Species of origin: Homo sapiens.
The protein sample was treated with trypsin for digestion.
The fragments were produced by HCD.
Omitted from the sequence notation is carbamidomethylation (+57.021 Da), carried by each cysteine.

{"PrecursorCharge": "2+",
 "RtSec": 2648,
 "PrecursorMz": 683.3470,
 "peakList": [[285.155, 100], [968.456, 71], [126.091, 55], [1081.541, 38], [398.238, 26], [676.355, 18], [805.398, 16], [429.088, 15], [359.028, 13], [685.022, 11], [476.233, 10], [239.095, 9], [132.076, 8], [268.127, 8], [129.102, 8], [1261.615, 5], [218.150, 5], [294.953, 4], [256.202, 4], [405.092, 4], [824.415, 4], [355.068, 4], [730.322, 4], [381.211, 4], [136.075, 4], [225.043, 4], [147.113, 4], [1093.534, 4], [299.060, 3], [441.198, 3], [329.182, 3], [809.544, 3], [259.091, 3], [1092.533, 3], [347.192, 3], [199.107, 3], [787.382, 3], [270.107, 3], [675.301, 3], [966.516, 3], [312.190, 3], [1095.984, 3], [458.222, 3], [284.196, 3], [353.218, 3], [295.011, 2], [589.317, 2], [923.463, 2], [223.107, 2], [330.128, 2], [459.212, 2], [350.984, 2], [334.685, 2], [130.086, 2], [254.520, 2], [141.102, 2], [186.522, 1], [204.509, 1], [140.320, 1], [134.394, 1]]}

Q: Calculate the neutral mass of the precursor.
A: 1364.679 Da, where the mass equals 2 times (m/z − 1.00728).

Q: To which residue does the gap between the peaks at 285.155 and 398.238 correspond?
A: The spacing comes out at 113.083. That corresponds to leucine or isoleucine (L/I), residue mass 113.084.

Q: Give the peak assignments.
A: 129.102 y1-H2O, 130.086 y1-NH3, 136.075 Y immonium, 147.113 y1, 218.150 y2, 259.091 int EE, 268.127 b2-NH3, 285.155 b2, 329.182 y3-H2O, 330.128 int EEA, 347.192 y3, 381.211 b3-NH3, 398.238 b3, 458.222 y4-H2O, 459.212 y4-NH3, 476.233 y4, 589.317 y5, 676.355 y6, 787.382 y7-H2O, 805.398 y7, 968.456 y8, 1081.541 y9

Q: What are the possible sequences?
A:
1. (+42.01)-NKIYESIEEAK	fairly high
2. NK(+42.01)IYESIEEAK	very low
The doubt is over which residue is modified.

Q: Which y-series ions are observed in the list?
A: y1, y2, y3, y4, y5, y6, y7, y8 and y9.

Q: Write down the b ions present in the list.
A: b2 and b3.